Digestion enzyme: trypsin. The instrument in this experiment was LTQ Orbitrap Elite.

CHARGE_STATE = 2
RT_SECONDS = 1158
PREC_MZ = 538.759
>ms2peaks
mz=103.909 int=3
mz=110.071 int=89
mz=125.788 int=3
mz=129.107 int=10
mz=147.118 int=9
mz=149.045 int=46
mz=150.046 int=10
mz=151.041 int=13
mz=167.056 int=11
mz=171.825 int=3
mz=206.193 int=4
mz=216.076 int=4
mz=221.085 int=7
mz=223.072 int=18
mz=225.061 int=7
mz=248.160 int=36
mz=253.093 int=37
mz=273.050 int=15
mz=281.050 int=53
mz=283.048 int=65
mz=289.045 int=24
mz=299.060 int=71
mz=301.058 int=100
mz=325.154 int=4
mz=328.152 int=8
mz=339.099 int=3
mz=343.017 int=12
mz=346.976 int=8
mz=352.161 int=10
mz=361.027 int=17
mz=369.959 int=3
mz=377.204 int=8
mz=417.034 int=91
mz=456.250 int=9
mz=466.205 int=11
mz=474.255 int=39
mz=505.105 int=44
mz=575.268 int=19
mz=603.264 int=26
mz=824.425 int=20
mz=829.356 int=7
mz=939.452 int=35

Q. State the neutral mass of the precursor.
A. The value is 1075.503 Da, the product of (m/z − 1.00728) and 2.

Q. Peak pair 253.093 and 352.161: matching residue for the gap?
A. Taking the difference yields 99.068, in agreement with valine (V), residue mass 99.068.

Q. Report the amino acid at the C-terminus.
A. K = lysine.

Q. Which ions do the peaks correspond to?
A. 248.160 = y2 +TK, 377.204 = y3 +E, 474.255 = y4 +P, 824.425 = y7 +VNH, 939.452 = y8 +D, 253.093 = b2 +HD, 352.161 = b3 +V, 466.205 = b4 +N, 603.264 = b5 +H, 829.356 = b7 +PE, 456.250 = y4-H2O, 575.268 = a5, 328.152 = int(PET), 110.071 = imm. H

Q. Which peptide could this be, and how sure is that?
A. {"HDVNHPETK": "secure"}

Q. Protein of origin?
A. Uncharacterized protein (POCTA_138.1.T0090058, A0A8S1SCR8, Paramecium octaurelia), residues 2991 to 2999 (shared; other genes: 2).

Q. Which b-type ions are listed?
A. b2, b3, b4, b5 and b7.